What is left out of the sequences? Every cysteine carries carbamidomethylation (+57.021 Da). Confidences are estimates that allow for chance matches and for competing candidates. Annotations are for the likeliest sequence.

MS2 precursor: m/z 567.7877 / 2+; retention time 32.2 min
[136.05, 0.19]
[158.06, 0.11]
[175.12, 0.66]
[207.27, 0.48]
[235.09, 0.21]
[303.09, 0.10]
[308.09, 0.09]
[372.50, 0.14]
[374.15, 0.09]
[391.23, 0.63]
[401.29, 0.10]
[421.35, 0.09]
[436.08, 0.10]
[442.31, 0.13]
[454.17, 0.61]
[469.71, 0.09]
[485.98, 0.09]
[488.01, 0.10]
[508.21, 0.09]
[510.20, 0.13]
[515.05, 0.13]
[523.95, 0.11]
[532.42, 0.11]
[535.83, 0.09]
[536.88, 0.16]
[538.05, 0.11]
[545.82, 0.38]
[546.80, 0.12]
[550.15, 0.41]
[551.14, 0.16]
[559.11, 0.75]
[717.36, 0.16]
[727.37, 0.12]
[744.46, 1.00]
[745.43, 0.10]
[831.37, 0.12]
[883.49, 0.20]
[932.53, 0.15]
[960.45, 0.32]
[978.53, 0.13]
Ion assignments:
| m/z | ion |
|---|---|
| 175.12 | y1 +R |
| 744.46 | y6 |
| 532.42 | y8(2+) +YR |
| 235.09 | b2 +AY |
| 391.23 | b3 +R |
| 717.36 | b6 +PTQ |
| 831.37 | b7 +N |
| 960.45 | b8 +E |
| 158.06 | y1-NH3 |
| 727.37 | y6-NH3 |
| 374.15 | b3-NH3 |
| 207.27 | a2 |
| 559.11 | p-H2O(2+) |
| 136.05 | Imm-Y |
| 745.43 | y6 isotope |
Possible identities: {"AYRPTQNER": "firm, 99%"}
Mods: none
Theoretical neutral mass: 1133.5578 Da
Precursor error: +2.7 ppm
Backbone bonds with an ion: 6 of 8
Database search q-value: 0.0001

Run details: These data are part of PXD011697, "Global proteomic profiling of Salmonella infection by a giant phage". The sample was taken from Salmonella phage SPN3US. Sample conditions: material: cells; medium: M9CA medium with glucose. The sample was digested using trypsin. Spectra from Orbitrap Fusion Lumos. The fragment scans are low resolution (about ±0.5 m/z).